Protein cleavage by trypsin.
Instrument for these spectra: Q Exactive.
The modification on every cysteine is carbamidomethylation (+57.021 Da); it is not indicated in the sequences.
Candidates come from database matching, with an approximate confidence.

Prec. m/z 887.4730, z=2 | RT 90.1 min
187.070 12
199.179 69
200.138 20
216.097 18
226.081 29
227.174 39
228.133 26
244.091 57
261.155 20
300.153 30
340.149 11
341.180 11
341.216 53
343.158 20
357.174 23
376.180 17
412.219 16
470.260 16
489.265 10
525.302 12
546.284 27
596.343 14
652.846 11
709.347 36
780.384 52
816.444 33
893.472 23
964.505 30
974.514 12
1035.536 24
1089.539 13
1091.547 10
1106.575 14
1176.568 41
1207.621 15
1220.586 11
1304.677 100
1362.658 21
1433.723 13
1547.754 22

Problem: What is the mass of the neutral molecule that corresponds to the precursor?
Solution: A neutral mass of 1772.931 Da follows from (m/z − 1.00728) × 2.

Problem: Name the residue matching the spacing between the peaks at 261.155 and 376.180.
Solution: Spacing 115.025 -> aspartate (D), residue mass 115.027.

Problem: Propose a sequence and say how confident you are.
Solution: IINEPTAAAIAYGLDNK [near certain, 99%]

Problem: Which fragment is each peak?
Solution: y2 = 261.155, y3 = 376.180, y4 = 489.265, y5 = 546.284, y6 = 709.347, y7 = 780.384, y8 = 893.472, y9 = 964.505, y10 = 1035.536, y11 = 1106.575, y12 = 1207.621, y13 = 1304.677, y13(2+) = 652.846, y14 = 1433.723, y15 = 1547.754, b2 = 227.174, b3 = 341.216, b4 = 470.260, a2 = 199.179, internal IN-28 = 200.138, internal NE-28 = 216.097, internal NE-18 = 226.081, internal IN = 228.133, internal NE = 244.091, internal PTAA = 341.180, internal LDN = 343.158, internal INE = 357.174, internal PTAAA = 412.219, internal PTAAAI = 525.302

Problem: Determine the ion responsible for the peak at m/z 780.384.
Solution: You are looking at y7 at m/z 780.384, which corresponds to the last 7 residues (AYGLDNK), charge 1+.

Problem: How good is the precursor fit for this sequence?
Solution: Using the theoretical m/z of 887.4727, one obtains an error of +0.3 ppm.